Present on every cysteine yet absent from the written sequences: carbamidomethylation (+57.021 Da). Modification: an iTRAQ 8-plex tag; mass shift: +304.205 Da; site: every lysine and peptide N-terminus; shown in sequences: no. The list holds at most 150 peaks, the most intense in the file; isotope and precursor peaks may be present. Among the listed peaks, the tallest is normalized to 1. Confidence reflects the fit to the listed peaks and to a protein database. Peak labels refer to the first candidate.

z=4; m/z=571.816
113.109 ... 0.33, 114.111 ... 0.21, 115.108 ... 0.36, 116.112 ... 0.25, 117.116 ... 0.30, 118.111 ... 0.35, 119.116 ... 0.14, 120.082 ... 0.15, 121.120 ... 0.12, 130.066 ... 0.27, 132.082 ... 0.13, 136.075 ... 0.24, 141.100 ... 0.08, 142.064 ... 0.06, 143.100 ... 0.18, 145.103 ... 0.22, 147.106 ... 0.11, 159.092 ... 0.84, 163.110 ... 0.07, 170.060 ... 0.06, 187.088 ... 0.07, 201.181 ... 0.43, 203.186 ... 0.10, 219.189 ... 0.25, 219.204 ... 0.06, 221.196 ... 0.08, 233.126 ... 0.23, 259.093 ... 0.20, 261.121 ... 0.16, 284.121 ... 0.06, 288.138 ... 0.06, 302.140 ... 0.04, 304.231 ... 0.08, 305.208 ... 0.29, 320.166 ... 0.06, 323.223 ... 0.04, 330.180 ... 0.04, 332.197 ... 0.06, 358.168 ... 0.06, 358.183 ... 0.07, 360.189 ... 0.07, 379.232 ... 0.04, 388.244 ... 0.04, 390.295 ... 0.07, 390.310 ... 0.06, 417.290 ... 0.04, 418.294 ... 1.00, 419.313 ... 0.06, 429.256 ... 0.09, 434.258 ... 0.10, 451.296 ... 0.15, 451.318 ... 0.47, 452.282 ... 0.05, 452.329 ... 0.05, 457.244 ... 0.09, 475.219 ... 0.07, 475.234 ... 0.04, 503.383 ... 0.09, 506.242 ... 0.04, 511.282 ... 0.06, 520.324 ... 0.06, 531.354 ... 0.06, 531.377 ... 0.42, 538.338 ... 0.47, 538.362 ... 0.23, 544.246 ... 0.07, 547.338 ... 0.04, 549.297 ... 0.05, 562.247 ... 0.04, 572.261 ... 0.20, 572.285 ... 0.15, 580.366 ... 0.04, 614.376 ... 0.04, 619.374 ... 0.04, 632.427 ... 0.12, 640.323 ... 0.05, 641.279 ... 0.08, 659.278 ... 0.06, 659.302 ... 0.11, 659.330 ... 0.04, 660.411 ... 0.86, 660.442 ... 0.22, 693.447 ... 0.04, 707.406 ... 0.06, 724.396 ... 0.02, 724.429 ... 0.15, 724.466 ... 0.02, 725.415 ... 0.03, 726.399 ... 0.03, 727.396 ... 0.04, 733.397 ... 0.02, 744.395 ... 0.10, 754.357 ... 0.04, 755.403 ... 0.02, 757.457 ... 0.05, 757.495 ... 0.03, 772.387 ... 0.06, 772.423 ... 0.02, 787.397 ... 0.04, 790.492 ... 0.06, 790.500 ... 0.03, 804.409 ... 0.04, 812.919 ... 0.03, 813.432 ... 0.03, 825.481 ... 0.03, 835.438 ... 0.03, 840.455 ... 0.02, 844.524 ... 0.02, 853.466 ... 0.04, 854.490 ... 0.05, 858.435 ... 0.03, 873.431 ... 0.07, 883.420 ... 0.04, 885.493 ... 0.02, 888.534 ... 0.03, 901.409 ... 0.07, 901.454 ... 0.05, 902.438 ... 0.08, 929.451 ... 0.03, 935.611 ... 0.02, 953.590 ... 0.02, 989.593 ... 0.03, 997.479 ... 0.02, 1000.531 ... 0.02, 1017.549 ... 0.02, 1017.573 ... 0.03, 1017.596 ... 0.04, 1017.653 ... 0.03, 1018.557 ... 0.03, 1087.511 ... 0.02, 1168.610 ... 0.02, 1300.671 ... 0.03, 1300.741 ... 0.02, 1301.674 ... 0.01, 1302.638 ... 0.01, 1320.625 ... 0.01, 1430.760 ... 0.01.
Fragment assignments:
451.318 → y1
538.338 → y2
724.429 → y3
853.466 → y4
1168.610 → y7
1430.760 → y9
812.919 → y11++
418.294 → b1
531.377 → b2
660.411 → b3
757.457 → b4
1017.596 → b6
707.406 → y3-NH3
755.403 → y10-H2O++
804.409 → y11-NH3++
390.295 → a1
503.383 → a2
632.427 → a3
989.593 → a6
360.189 → internal PYV
457.244 → internal PPYV
475.219 → internal PYVD
562.247 → internal PYVDS
659.302 → internal PPYVDS
136.075 → imm(Y)
159.092 → imm(W)
305.208 → whole tag
113.109 → reporter ion
114.111 → reporter ion
115.108 → reporter ion
116.112 → reporter ion
117.116 → reporter ion
118.111 → reporter ion
119.116 → reporter ion
121.120 → reporter ion
Possible peptides: {"LLEPPYVDSLEWSK": "tentative, 50%", "LLEPPYVDSIEWSK": "tentative, 50%"}
The I/L forms fit the peaks equally well.

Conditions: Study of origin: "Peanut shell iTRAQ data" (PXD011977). Material from Arachis hypogaea was analysed. Recorded for this sample: run type: fraction series; material: shell; extract: high-pH reversed-phase peptide fraction; itraq channels: mixed treatment conditions. Digestion protease: trypsin. MS instrument: TripleTOF 5600.